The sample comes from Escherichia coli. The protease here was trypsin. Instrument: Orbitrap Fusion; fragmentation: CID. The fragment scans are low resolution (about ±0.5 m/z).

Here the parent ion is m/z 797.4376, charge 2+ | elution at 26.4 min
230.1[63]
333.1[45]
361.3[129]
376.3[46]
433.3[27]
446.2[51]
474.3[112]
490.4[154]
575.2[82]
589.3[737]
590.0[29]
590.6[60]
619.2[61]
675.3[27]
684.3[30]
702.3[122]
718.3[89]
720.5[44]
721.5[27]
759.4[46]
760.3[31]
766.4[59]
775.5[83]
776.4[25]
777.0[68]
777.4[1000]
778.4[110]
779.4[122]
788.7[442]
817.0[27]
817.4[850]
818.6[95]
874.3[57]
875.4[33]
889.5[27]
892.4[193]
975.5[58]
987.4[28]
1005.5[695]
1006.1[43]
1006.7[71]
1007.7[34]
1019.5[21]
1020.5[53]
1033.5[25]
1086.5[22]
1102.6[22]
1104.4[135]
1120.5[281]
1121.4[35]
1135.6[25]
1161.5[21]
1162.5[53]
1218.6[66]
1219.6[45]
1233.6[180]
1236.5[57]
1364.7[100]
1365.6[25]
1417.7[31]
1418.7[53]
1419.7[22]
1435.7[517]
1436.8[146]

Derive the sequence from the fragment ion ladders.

The precursor at m/z 797.4376 with charge 2+ has a neutral mass of 1592.861 Da.

The y series goes from the C-terminus, and its starting value is water plus a proton (19.018):
y1 376.3: +357.3 = K(+229.16)
y2 490.4: +114.1 = N
y3 619.2: +128.8 = E
y4 720.5: +101.3 = T
y5 777.4: +56.9 = G
y6 892.4: +115.0 = D
y7 1005.5: +113.1 = L/I
y8 1120.5: +115.0 = D
y9 1233.6: +113.1 = L/I
The whole peptide (MH+) lies 360.3 above the last y ion, matching M with the terminal +229.16

b series (read from the N-terminus; start 1.007, a proton):
b1 361.3: +360.3 = M with the terminal +229.16
b2 474.3: +113.0 = L/I
b3 589.3: +115.0 = D
b4 702.3: +113.0 = L/I
b5 817.4: +115.1 = D
b7 975.5: +158.1 = possibly A + S, or G + T (order not shown)
b8 1104.4: +128.9 = E
b9 1218.6: +114.2 = N
From the last b ion to the whole peptide (MH+, less water): 357.3 = K(+229.16)

For the matched peptide, (tmt)-MIDLDGTENK(tmt), the calculated mass is 1592.849 Da. Telling L from I takes more than these masses.

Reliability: almost certain
Fragment assignments: 777.4 y5; 817.4 b5; 589.3 b3; 1005.5 y7; 788.7 precursor-H2O^2; 1120.5 y8; 892.4 y6; 1233.6 y9; 490.4 y2; 1104.4 b8; 361.3 b1; 702.3 b4; 474.3 b2; 778.4 y5+i; 818.6 b5+i; 1218.6 b9; 619.2 y3; 975.5 b7; 759.4 y5-H2O; 376.3 y1; 333.1 a1; 1219.6 b9+i; 720.5 y4; 1121.4 y8+i; 684.3 b4-H2O; 721.5 y4+i; 1086.5 b8-H2O; 1102.6 y8-H2O